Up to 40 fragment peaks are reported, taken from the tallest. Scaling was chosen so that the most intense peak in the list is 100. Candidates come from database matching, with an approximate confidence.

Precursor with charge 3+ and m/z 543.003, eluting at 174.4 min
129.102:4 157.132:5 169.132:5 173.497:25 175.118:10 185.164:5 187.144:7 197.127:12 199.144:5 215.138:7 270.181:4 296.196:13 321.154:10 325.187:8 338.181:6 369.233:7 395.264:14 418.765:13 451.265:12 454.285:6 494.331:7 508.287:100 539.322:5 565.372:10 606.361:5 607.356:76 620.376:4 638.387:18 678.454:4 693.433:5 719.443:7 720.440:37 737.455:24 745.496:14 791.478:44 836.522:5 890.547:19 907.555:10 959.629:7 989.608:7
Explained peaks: 175.118 = y1, 338.181 = y2, 451.265 = y3, 508.287 = y4, 607.356 = y5, 720.440 = y6, 791.478 = y7, 890.547 = y8, 989.608 = y9, 215.138 = b2, 539.322 = b5, 638.387 = b6, 737.455 = b7, 836.522 = b8, 907.555 = b9, 321.154 = y2-17, 197.127 = b2-18, 325.187 = b3-18, 620.376 = b6-18, 719.443 = b7-18, 187.144 = a2, 199.144 = internal-VV, 270.181 = internal-VVA, 296.196 = internal-PVV, 395.264 = internal-PVVV, 494.331 = internal-PVVVV, 565.372 = internal-PVVVVA
Best candidate: ITQPVVVVAIVGLYR [very high]
Modified residues: none; Chemical formula: C77H131N19O19; Calculated monoisotopic mass: 1625.9869 Da; Backbone bonds with an ion: 11 of 14; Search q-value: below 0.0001; Measured neutral mass: 1625.987 Da; Residues whose order the peaks leave open: I1-T2, Q3-V5

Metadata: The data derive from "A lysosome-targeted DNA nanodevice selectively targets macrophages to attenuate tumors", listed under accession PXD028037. Material from Mus musculus was analysed. The protein sample was treated with trypsin for digestion. Run on Orbitrap Fusion Lumos, fragmented with HCD.